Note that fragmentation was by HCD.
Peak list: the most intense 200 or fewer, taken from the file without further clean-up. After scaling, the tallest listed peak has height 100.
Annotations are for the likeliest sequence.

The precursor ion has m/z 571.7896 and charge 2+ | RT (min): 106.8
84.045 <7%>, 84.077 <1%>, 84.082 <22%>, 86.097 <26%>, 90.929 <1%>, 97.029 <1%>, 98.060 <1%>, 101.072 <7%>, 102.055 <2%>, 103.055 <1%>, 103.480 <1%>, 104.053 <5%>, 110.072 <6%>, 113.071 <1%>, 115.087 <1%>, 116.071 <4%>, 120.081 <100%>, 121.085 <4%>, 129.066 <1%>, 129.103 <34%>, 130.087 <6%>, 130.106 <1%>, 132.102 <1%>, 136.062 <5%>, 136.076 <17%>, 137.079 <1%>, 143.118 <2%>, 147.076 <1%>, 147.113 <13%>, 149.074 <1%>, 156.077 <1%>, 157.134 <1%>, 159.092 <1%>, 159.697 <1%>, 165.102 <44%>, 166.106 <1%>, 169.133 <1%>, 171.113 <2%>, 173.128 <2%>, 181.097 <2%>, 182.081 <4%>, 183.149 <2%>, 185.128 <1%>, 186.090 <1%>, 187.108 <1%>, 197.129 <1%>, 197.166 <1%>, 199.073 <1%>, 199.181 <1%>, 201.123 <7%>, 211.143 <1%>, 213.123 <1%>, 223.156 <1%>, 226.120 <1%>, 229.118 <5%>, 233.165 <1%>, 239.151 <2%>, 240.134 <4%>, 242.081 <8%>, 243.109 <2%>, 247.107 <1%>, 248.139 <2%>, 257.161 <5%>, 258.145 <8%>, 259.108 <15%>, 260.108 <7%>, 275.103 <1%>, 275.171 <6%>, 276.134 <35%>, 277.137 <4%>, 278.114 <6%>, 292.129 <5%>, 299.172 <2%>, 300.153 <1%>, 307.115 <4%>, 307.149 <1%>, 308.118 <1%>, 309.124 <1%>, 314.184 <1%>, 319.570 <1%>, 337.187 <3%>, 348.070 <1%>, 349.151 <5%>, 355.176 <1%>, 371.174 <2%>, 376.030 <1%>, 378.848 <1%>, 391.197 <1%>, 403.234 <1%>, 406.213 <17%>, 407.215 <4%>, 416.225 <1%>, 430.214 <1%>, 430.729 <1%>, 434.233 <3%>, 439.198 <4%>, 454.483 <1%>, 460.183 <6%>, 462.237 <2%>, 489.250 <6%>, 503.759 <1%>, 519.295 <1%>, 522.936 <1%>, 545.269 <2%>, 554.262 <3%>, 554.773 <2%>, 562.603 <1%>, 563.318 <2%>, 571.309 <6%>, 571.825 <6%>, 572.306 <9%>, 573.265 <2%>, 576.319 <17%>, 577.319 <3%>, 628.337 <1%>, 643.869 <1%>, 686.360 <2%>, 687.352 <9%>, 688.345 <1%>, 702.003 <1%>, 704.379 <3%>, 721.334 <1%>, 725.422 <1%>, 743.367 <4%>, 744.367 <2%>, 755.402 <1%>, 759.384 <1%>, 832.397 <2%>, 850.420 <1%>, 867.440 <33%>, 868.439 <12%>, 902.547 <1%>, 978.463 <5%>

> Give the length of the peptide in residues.
9 residues in total.

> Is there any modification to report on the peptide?
No, there is none to report.

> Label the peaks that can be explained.
147.113: y1 +K; 275.171: y2 +Q; 406.213: y3 +M; 519.295: y4 +I; 576.319: y5 +G; 704.379: y6 +Q; 867.440: y7 +Y; 276.134: b2 +FQ; 439.198: b3 +Y; 129.103: y1-H2O; 130.087: y1-NH3; 257.161: y2-H2O; 258.145: y2-NH3; 687.352: y6-NH3; 850.420: y7-NH3; 259.108: b2-NH3; 248.139: a2; 143.118: internal GI-CO; 171.113: internal GI; 186.090: internal QG; 260.108: internal MQ; 292.129: internal QY; 299.172: internal QGI; 349.151: internal YQG; 430.214: internal QGIM; 462.237: internal YQGI; 84.045: Imm-Q-NH3; 84.082: Imm-K-NH3; 86.097: Imm-L/I; 101.072: Imm-Q; 104.053: Imm-M; 120.081: Imm-F; 136.076: Imm-Y; 121.085: Imm-F 13C; 130.106: y1-H2O 13C; 137.079: Imm-Y 13C; 277.137: b2 13C; 407.215: y3 13C; 577.319: y5 13C; 868.439: y7 13C

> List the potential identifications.
  FQYQGIMQK, probability 99%

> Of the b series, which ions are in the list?
b2 and b3.

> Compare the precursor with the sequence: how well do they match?
Computed m/z 571.7868, giving +4.9 ppm error.

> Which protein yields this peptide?
YLP motif-containing protein 1 (YLPM1, P49750), residues 400 to 408.